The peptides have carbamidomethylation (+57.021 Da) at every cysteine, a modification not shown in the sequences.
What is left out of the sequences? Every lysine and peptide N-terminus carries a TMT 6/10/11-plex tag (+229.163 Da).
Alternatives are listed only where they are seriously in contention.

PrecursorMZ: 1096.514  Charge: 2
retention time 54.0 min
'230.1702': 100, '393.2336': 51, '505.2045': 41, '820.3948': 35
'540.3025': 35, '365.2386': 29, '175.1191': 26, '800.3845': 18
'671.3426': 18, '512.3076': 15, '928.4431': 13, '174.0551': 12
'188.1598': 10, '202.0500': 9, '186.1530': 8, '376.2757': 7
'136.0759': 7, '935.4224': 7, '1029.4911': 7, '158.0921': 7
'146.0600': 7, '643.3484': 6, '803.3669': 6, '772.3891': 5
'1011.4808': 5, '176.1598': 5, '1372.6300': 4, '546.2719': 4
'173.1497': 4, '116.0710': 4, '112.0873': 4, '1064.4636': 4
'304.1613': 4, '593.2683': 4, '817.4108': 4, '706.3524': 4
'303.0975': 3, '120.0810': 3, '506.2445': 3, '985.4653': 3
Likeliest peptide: YFMEQTVEDNLAW[Dioxidation]ER - 90%
Elemental formula: C94[13C]4H143N22[15N]O32S
Calculated monoisotopic mass: 2191.0095 Da
Backbone bonds with an ion: 13 of 14
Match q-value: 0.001
Protein: Myomesin 2 (Myom2, Q14BI5)
Measured neutral mass: 2191.013 Da
Labelled peaks: 230.17 [tag ion]; 393.23 [b1]; 505.20 [y3-17]; 820.39 [y6]; 540.30 [b2]; 365.24 [a1]; 175.12 [y1]; 800.38 [b4]; 671.34 [b3]; 512.31 [a2]; 928.44 [b5]; 136.08 [immonium Y]; 935.42 [y7]; 1029.49 [b6]; 158.09 [y1-17]; 643.35 [a3]; 803.37 [y6-17]; 772.39 [a4]; 1011.48 [b6-18]; 1372.63 [b9]; 112.09 [immonium R-17]; 1064.46 [y8]; 304.16 [y2]; 593.27 [y4]; 706.35 [y5]; 120.08 [immonium F]

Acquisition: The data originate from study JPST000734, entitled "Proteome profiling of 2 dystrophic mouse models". The sample was prepared from Mus musculus. Sample details: strain: C57BL/6 background; material: tibialis anterior muscle; health: mixed: healthy and Duchenne muscular dystrophy models; time: 80 weeks of age; multiplexed genotypes: wild type, mdx, mdx52 (3 mice each); fraction: IEF fraction 20. Digestion enzyme: trypsin. MS instrument: Q Exactive | fragmentation: HCD.